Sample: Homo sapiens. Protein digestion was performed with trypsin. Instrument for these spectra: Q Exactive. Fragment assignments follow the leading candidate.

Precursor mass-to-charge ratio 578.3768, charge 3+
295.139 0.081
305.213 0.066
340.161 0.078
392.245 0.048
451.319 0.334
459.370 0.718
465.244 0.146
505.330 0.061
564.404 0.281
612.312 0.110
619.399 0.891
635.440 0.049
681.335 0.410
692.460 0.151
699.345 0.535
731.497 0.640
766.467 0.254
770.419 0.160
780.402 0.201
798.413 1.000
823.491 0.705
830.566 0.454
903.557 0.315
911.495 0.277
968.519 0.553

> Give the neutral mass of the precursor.
That works out to 1732.109 Da: (m/z − 1.00728) × 3.

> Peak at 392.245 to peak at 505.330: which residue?
It works out to 113.085, which fits leucine or isoleucine (L/I) (residue mass 113.084).

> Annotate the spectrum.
{"451.319": "y1+", "564.404": "y2+", "635.440": "y3+", "692.460": "y4+", "903.557": "y6+", "392.245": "b1+", "505.330": "b2+", "731.497": "b4+", "830.566": "b5+", "340.161": "PNGA internal", "305.213": "whole tag"}

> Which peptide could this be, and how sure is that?
(+304.21)-SLLLVPNGALK(+304.21)
Match confidence: high

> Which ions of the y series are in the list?
y1, y2, y3, y4 and y6.

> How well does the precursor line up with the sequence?
Compared with the calculated m/z (578.3775), the error amounts to -1.3 ppm.

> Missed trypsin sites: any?
Missed sites: 0.